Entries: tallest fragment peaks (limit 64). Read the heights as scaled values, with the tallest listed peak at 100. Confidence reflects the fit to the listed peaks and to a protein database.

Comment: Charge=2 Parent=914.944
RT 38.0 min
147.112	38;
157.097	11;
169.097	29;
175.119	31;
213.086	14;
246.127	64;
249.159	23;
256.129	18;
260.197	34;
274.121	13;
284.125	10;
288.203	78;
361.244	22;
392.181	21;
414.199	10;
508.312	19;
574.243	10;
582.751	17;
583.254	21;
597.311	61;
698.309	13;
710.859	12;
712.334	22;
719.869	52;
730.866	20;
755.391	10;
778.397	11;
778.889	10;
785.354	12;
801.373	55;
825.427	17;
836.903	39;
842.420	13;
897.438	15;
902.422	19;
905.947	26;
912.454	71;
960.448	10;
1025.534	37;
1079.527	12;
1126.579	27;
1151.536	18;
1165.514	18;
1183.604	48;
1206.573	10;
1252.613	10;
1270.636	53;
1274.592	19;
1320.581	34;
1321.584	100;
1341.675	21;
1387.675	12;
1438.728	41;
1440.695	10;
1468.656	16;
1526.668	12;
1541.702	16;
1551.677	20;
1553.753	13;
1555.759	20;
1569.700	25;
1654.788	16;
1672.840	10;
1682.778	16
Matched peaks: 147.112 [y1+]; 246.127 [a2+]; 274.121 [b2+]; 778.397 [y14++]; 801.373 [y7+]; 902.422 [y8+]; 905.947 [parent-H2O++]; 1274.592 [y11+]; 1387.675 [y12+]; 1440.695 [y13-H2O+]; 1555.759 [y14+]; 1682.778 [b15+]
Best hit: C[Carbamidomethyl]IPALD[Carbamidomethyl]SLTPANEDQK
Posterior probability: 0.40
Precursor neutral mass: 1827.873 Da

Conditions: Sample organism: Homo sapiens. Sample details: strain: HEK-293T; material: cells; genotype: Flag empty vector; treatment: anti-Flag immunoprecipitation; time: 48 h after transfection; extract: Flag M2-agarose pull-down, SDS-PAGE. Digest: trypsin. Instrument: Orbitrap Fusion Lumos; fragmentation: HCD.